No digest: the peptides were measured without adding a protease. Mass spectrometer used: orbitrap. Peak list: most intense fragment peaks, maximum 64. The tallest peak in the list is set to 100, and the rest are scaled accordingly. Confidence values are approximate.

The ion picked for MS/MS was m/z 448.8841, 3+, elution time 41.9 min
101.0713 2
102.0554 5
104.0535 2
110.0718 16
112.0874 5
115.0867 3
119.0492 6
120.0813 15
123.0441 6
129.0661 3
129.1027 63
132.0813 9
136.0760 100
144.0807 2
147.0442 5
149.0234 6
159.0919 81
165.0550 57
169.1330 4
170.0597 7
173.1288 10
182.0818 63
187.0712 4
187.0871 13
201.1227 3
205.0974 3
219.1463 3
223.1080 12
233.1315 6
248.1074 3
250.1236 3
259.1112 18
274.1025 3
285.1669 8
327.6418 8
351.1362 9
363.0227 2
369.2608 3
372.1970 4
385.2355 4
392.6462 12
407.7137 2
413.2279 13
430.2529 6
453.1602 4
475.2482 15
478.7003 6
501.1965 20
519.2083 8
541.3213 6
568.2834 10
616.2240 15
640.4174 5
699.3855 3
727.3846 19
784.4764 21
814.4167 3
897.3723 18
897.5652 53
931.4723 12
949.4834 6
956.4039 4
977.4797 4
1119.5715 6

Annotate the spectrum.
182.0818  y1 +Y
285.1669  b2 +RQ
413.2279  b3 +Q
541.3213  b4 +K
727.3846  b6 +GE
814.4167  b7 +S
407.7137  b7++
977.4797  b8 +Y
699.3855  a6
949.4834  a8
274.1025  internal GES
101.0713  imm(Q)
102.0554  imm(E)
112.0874  imm(R-NH3)
136.0760  imm(Y)
159.0919  imm(W)

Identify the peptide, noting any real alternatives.
RQQKGESYWY
Probability: 0.99

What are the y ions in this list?
y1.

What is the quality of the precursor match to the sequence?
Using the theoretical m/z of 448.8826, one obtains an error of +3.4 ppm.

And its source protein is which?
Intermembrane lipid transfer protein VPS13D (VPS13D, Q5THJ4), residues 125 to 134.